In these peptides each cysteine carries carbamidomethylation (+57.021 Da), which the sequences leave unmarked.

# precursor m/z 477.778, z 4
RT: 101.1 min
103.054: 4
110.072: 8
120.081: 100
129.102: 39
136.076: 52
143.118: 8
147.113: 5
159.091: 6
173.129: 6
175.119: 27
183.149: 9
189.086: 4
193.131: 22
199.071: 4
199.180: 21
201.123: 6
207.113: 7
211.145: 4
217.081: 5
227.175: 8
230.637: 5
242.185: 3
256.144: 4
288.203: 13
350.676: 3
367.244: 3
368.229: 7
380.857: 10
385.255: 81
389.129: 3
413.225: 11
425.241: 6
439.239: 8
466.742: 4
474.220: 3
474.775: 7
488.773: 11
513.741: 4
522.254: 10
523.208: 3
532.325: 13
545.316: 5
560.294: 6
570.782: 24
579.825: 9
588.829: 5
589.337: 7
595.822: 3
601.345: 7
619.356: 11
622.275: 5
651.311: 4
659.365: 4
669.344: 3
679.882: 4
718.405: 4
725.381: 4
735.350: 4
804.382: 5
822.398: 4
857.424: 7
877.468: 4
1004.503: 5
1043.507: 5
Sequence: IIK[Methyl]PCNHVLSLSFPIR, 85%
Formula: C88H146N24O21S
Matched intensity: 56%
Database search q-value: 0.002
From protein: Glutamate dehydrogenase 1, mitochondrial (Glud1, P26443)
Position in protein: 108-123
Protein's organism: Mus musculus
Neutral mass: 1907.083 Da
Peak assignments: 110.072 is immonium H | 120.081 is immonium F | 173.129 is int(LS-CO) | 175.119 is y1 | 183.149 is int(PI-CO) | 193.131 is y3²⁺ | 199.180 is a2 | 201.123 is int(LS) | 211.145 is int(PI) | 227.175 is b2 | 288.203 is y2 | 367.244 is y3-H2O | 368.229 is y3-NH3 | 385.255 is y3 | 439.239 is b7²⁺ | 488.773 is b8²⁺ | 532.325 is y4 | 545.316 is b9²⁺ | 579.825 is b10-H2O²⁺ | 588.829 is b10²⁺ | 601.345 is y5-H2O | 619.356 is y5 | 679.882 is b12-H2O²⁺ | 877.468 is b7

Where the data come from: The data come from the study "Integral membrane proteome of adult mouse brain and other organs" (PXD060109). Material from Mus musculus was analysed. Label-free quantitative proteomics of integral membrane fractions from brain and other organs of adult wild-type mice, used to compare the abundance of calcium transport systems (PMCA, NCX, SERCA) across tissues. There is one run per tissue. Experimental condition: genotype: wild type; material: bladder; extract: integral membrane fraction (carbonate-extracted); time: adult. Enzymatic digestion was performed using trypsin.